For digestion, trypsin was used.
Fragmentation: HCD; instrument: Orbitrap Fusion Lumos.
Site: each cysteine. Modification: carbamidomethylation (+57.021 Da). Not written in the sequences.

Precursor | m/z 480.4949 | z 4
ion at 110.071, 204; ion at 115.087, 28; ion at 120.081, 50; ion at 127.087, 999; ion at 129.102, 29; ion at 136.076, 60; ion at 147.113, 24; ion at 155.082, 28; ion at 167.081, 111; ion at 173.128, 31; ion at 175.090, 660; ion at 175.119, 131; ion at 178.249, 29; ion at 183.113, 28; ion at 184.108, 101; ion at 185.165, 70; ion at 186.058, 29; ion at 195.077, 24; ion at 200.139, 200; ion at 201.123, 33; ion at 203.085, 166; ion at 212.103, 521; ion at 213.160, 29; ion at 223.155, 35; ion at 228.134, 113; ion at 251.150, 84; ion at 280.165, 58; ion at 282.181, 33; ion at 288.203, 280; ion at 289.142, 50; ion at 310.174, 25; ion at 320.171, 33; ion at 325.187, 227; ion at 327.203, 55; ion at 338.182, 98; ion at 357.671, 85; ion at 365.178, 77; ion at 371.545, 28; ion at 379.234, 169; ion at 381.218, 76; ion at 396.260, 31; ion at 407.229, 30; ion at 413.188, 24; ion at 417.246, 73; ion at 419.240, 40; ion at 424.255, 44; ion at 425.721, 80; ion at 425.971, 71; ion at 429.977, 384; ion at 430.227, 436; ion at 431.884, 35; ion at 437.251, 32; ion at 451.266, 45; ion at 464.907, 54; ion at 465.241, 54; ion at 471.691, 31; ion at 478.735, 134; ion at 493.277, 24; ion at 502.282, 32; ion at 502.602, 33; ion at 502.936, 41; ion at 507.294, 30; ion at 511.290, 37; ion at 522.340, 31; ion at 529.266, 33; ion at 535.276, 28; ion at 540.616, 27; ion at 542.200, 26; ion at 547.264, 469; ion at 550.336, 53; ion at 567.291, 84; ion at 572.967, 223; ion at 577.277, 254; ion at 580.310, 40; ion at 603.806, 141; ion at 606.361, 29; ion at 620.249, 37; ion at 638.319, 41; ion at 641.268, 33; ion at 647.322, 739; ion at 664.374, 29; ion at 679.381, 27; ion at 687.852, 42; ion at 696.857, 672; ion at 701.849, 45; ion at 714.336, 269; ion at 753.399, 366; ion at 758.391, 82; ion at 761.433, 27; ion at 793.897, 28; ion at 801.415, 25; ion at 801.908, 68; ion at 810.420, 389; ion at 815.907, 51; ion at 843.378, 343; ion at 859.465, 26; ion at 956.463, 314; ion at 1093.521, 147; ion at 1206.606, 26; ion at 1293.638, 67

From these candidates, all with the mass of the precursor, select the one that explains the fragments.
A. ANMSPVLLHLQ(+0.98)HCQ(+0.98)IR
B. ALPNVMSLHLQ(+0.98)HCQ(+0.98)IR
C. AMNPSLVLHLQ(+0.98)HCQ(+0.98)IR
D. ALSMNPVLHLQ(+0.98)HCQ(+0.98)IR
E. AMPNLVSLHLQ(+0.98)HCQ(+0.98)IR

AMPNLVSLHLQ(+0.98)HCQ(+0.98)IR, labeled E.

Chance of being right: 99%
Annotation:
m/z 110.071: immonium H
m/z 173.128: internal SL-28
m/z 175.090: a2
m/z 175.119: y1
m/z 183.113: internal SL-18
m/z 184.108: internal PN-28
m/z 185.165: internal LV-28
m/z 200.139: internal NL-28
m/z 201.123: internal SL
m/z 203.085: b2
m/z 212.103: internal PN
m/z 213.160: internal LV
m/z 223.155: internal LH-28
m/z 228.134: internal NL
m/z 251.150: internal LH
m/z 288.203: y2
m/z 289.142: y4(2+)
m/z 320.171: internal SLH-18
m/z 325.187: internal PNL
m/z 327.203: internal NLV
m/z 338.182: internal SLH
m/z 357.671: y5(2+)
m/z 365.178: y8(3+)
m/z 417.246: y3
m/z 424.255: internal PNLV
m/z 429.977: y14(4+)
m/z 430.227: y14(4+) isotope
m/z 431.884: y10(3+)
m/z 437.251: internal VSLH
m/z 451.266: internal SLHL
m/z 464.907: y11(3+)
m/z 465.241: y11(3+) isotope
m/z 478.735: y7(2+)
m/z 493.277: internal LHLQ(+0.98)
m/z 502.602: y12(3+)
m/z 502.936: y12(3+) isotope
m/z 511.290: internal PNLVS
m/z 540.616: y13(3+)
m/z 547.264: y8(2+)
m/z 572.967: y14(3+)
m/z 577.277: y4
m/z 603.806: y9(2+)
m/z 638.319: y10-18(2+)
m/z 647.322: y10(2+)
m/z 687.852: y11-18(2+)
m/z 696.857: y11(2+)
m/z 714.336: y5
m/z 753.399: y12(2+)
m/z 801.415: y13-18(2+)
m/z 801.908: y13-17(2+)
m/z 810.420: y13(2+)
m/z 843.378: y6
m/z 956.463: y7
m/z 1093.521: y8
m/z 1206.606: y9
m/z 1293.638: y10